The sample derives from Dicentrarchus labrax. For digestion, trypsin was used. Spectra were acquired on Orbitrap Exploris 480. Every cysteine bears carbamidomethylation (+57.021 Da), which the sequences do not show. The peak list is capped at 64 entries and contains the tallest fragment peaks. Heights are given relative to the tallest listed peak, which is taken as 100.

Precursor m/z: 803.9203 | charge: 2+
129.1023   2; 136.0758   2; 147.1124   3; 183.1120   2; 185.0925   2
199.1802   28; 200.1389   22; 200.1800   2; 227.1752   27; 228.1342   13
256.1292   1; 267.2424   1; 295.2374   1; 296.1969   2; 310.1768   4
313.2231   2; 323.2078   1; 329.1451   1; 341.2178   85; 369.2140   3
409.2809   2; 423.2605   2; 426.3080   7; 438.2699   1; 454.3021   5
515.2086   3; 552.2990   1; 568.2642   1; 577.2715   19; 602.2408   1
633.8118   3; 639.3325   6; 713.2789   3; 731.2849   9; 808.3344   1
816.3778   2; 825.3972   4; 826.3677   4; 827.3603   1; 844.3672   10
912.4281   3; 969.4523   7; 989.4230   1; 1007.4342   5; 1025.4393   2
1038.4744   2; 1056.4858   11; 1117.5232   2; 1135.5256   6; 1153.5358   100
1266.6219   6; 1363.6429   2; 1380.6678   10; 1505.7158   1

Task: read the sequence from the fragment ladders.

The precursor is at m/z 803.9203, its charge is 2+, and its neutral mass is 1605.826 Da.

Series: y; read from: C-terminus; start: water plus a proton (19.018):
y1 147.1124: +128.0946 = K
y2 310.1768: +163.0644 = Y
y3 423.2605: +113.0837 = L/I
y4 552.2990: +129.0385 = E
y5 639.3325: +87.0335 = S
y? 825.3972: +186.0647 = maybe W, or A + D, or E + G; order not shown
y? 912.4281: +87.0309 = S
y? 969.4523: +57.0242 = G
y? 1056.4858: +87.0335 = S
y? 1153.5358: +97.0500 = P
y? 1266.6219: +113.0861 = L/I
y? 1380.6678: +114.0459 = N
Step from the last y ion to MH+: 226.17 = perhaps L/I + L/I

b fragments, read from the N-terminus, starting with one proton (1.007):
b2 227.1752: +226.1679 = perhaps L/I + L/I
b3 341.2178: +114.0426 = N
b4 454.3021: +113.0843 = L/I

Together the steps give [226.1679 Da]NLPSGS[186.0647 Da]SELYK, with each open stretch written as its mass. L stands for leucine or isoleucine, which have the same mass.

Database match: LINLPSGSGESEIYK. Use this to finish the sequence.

226.1679 = LI (calculated 226.168)
186.0647 = GE (calculated 186.064)
Calculated mass 1605.825 Da; observed 1605.826 Da.

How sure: 0.99
Identified fragments:
129.1023 → y1-18
136.0758 → immonium Y
147.1124 → y1
185.0925 → int PS
199.1802 → a2
200.1389 → int IN-28
227.1752 → b2
228.1342 → int IN
310.1768 → y2
313.2231 → a3
323.2078 → b3-18
329.1451 → int PSGS
341.2178 → b3
423.2605 → y3
426.3080 → a4
438.2699 → int INLP
454.3021 → b4
515.2086 → int PSGSGE
552.2990 → y4
568.2642 → y11-18^2
577.2715 → y11^2
633.8118 → y12^2
639.3325 → y5
825.3972 → y7
912.4281 → y8
969.4523 → y9
1038.4744 → y10-18
1056.4858 → y10
1135.5256 → y11-18
1153.5358 → y11
1266.6219 → y12
1363.6429 → y13-17
1380.6678 → y13